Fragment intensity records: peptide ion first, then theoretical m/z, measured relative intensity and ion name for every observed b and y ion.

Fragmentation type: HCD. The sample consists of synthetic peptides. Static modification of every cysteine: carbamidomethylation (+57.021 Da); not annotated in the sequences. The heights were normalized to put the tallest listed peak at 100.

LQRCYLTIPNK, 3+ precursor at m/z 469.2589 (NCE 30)
<pre>
[358.208,100] <y3>
[721.345,25] <b5>
[572.340,22] <y5>
[471.293,13] <y4>
[646.843,13] <y10²⁺>
[935.477,12] <b7>
[261.156,8] <y2>
[582.813,7] <y9²⁺>
[147.113,6] <y1>
[361.176,6] <b5²⁺>
[685.424,6] <y6>
[834.429,6] <b6>
[558.282,5] <b4>
[279.644,2] <b4²⁺>
[468.242,2] <b7²⁺>
[242.150,1] <b2>
[398.251,1] <b3>
</pre>

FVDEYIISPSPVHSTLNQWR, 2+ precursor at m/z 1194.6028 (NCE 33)
<pre>
[1421.728,100] <y12>
[1508.760,77] <y13>
[654.277,57] <b5>
[491.214,42] <b4>
[767.361,36] <b6>
[754.884,34] <y13²⁺>
[904.464,32] <y7>
[1041.522,31] <y8>
[1237.644,28] <y10>
[1621.844,28] <y14>
[362.171,26] <b3>
[711.368,23] <y12²⁺>
[811.426,16] <y14²⁺>
[175.119,14] <y1>
[619.325,14] <y10²⁺>
[247.144,13] <b2>
[867.968,12] <y15²⁺>
[949.500,12] <y16²⁺>
[817.432,11] <y6>
[361.198,10] <y2>
[489.257,10] <y3>
[1324.676,10] <y11>
[603.300,9] <y4>
[716.384,9] <y5>
[1014.021,7] <y17²⁺>
[880.445,4] <b7>
[1071.534,4] <y18²⁺>
[662.841,3] <y11²⁺>
[1734.929,3] <y15>
</pre>

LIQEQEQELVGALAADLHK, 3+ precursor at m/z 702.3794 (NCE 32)
<pre>
[895.500,100] <y9>
[654.357,48] <y6>
[994.568,33] <y10>
[767.441,30] <y7>
[998.479,30] <b8>
[583.320,25] <y5>
[284.172,21] <y2>
[227.175,19] <b2>
[838.478,16] <y8>
[397.256,15] <y3>
[355.234,13] <b3>
[512.283,10] <y4>
[1107.652,10] <y11>
[384.224,9] <y7²⁺>
[448.253,9] <y9²⁺>
[612.335,9] <b5>
[1111.563,9] <b9>
[741.378,8] <b6>
[869.436,8] <b7>
[147.113,7] <y1>
[484.277,6] <b4>
[497.788,6] <y10²⁺>
[875.952,6] <y16²⁺>
[1236.695,6] <y12>
[939.981,5] <y17²⁺>
[811.431,4] <y15²⁺>
[419.743,3] <y8²⁺>
[747.402,3] <y14²⁺>
[327.682,2] <y6²⁺>
[554.330,2] <y11²⁺>
[618.851,2] <y12²⁺>
[682.880,2] <y13²⁺>
[1364.753,2] <y13>
[1493.796,2] <y14>
</pre>

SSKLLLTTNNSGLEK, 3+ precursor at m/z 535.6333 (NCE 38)
<pre>
[529.334,100] <b5>
[416.250,72] <b4>
[533.293,68] <y5>
[761.379,67] <y7>
[647.336,62] <y6>
[147.113,60] <y1>
[446.261,56] <y4>
[276.155,41] <y2>
[642.419,41] <b6>
[862.427,38] <y8>
[303.166,20] <b3>
[389.239,19] <y3>
[175.071,16] <b2>
[963.474,16] <y9>
[267.150,13] <y5²⁺>
[372.237,4] <b7²⁺>
[265.171,2] <b5²⁺>
[431.717,1] <y8²⁺>
</pre>

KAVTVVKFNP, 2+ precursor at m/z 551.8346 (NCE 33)
<pre>
[116.071,100] <y1>
[598.392,62] <b6>
[299.208,43] <b3>
[499.324,38] <b5>
[200.139,33] <b2>
[505.277,33] <y4>
[604.345,31] <y5>
[494.303,29] <b9²⁺>
[804.461,29] <y7>
[987.599,24] <b9>
[230.114,21] <y2>
[873.556,19] <b8>
[903.530,19] <y8>
[400.255,17] <b4>
[974.567,17] <y9>
[726.487,14] <b7>
[437.281,12] <b8²⁺>
[703.414,12] <y6>
[377.182,5] <y3>
</pre>

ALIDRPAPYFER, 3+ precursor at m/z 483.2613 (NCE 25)
<pre>
[632.328,100] <y10²⁺>
[575.786,20] <y9²⁺>
[185.128,8] <b2>
[688.870,7] <y11²⁺>
[518.272,5] <y8²⁺>
[356.177,4] <y5²⁺>
[451.230,3] <y3>
[614.293,3] <y4>
[711.346,3] <y5>
[737.430,3] <b7>
[879.436,2] <y7>
[175.119,1] <y1>
</pre>

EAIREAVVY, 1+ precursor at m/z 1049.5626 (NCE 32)
<pre>
[868.489,100] <b8>
[920.520,88] <y8>
[470.272,63] <b4>
[769.420,47] <b7>
[599.315,31] <b5>
[670.352,20] <b6>
[201.087,18] <b2>
[736.399,11] <y6>
[314.171,8] <b3>
[849.483,8] <y7>
</pre>

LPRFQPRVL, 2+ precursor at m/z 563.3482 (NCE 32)
<pre>
[506.806,100] <y8²⁺>
[448.267,24] <b7²⁺>
[759.451,17] <y6>
[642.372,13] <b5>
[132.102,9] <y1>
[458.280,9] <y7²⁺>
[484.324,9] <y4>
[497.801,4] <b8²⁺>
[612.383,4] <y5>
[231.170,3] <y2>
[367.245,3] <b3>
[211.144,2] <b2>
[514.314,2] <b4>
[321.690,1] <b5²⁺>
</pre>

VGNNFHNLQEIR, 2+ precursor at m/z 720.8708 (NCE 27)
<pre>
[909.490,100] <y7>
[772.431,75] <y6>
[671.337,57] <y11²⁺>
[288.203,53] <y2>
[642.826,45] <y10²⁺>
[175.119,34] <y1>
[669.310,34] <b6>
[1056.558,34] <y8>
[585.804,31] <y9²⁺>
[658.388,28] <y5>
[545.304,26] <y4>
[1153.538,23] <b10>
[417.246,19] <y3>
[1266.623,19] <b11>
[896.437,18] <b8>
[532.251,17] <b5>
[455.249,14] <y7²⁺>
[385.183,13] <b4>
[783.353,13] <b7>
[528.783,12] <y8²⁺>
[1024.496,11] <b9>
[1170.601,7] <y9>
[271.140,5] <b3>
[157.097,3] <b2>
</pre>

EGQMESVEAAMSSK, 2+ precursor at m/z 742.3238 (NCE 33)
<pre>
[909.435,100] <y9>
[315.130,77] <b3>
[723.334,66] <y7>
[321.177,62] <y3>
[1038.477,61] <y10>
[452.217,54] <y4>
[594.292,52] <y6>
[523.254,41] <y5>
[1169.518,41] <y11>
[822.403,36] <y8>
[147.113,21] <y1>
[234.145,21] <y2>
[446.170,11] <b4>
[187.071,7] <b2>
[575.213,4] <b5>
</pre>

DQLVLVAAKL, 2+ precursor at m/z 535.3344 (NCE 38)
<pre>
[244.093,100] <b2>
[357.177,28] <b3>
[260.197,26] <y2>
[402.271,17] <y4>
[331.234,13] <y3>
[501.340,11] <y5>
[614.424,11] <y6>
[713.492,7] <y7>
[456.245,4] <b4>
[826.576,4] <y8>
[132.102,2] <y1>
</pre>

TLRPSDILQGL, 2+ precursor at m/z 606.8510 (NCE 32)
<pre>
[783.436,100] <b7>
[896.520,84] <b8>
[670.352,61] <b6>
[1024.579,32] <b9>
[189.123,21] <y2>
[132.102,16] <y1>
[317.182,11] <y3>
[371.240,11] <b3>
[448.764,9] <b8²⁺>
[1081.600,9] <b10>
[541.304,8] <b10²⁺>
[392.222,6] <b7²⁺>
[512.793,5] <b9²⁺>
[215.139,2] <b2>
[335.680,2] <b6²⁺>
[998.563,2] <y9>
[430.266,1] <y4>
</pre>

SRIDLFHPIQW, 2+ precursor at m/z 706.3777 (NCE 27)
<pre>
[604.333,100] <b10²⁺>
[869.463,83] <b7>
[543.293,49] <y4>
[540.303,44] <b9²⁺>
[435.235,28] <b7²⁺>
[333.156,26] <y2>
[1079.600,23] <b9>
[732.404,18] <b6>
[483.761,13] <b8²⁺>
[472.251,10] <b4>
[680.352,7] <y5>
[205.097,4] <y1>
[585.336,4] <b5>
[940.504,3] <y7>
[446.240,2] <y3>
[827.420,2] <y6>
[1207.658,2] <b10>
[244.140,1] <b2>
[357.224,1] <b3>
[966.516,1] <b8>
</pre>